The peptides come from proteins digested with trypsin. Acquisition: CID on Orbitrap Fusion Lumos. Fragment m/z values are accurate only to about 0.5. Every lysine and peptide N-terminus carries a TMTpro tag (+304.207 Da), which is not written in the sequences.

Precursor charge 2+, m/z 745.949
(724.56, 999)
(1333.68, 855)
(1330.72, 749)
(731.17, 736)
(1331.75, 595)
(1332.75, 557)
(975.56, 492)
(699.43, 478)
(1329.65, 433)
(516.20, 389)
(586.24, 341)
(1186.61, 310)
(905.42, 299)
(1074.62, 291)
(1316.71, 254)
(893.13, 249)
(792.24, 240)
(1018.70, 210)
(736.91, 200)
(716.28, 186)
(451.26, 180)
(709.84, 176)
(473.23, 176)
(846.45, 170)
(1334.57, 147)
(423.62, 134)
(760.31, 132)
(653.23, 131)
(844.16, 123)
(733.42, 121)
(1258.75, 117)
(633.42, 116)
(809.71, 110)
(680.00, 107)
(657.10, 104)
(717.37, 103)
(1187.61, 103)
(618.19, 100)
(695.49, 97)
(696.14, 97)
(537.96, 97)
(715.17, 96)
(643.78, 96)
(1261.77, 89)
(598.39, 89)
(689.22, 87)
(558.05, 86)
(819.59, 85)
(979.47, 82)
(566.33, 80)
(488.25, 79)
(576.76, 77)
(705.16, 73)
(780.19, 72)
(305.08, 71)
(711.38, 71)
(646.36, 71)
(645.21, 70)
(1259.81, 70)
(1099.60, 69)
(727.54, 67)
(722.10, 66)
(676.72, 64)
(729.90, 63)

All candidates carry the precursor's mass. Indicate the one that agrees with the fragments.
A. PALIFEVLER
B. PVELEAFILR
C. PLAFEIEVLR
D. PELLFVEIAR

A, sequence PALIFEVLER.

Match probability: 99%
What each peak is: b2 (473.23), y4 (516.20), b3 (586.24), y5 (645.21), b4 (699.43), prec-H2O(2+) (736.91), y6 (792.24), b5 (846.45), y7 (905.42), b6 (975.56), b7 (1074.62), b9 (1316.71)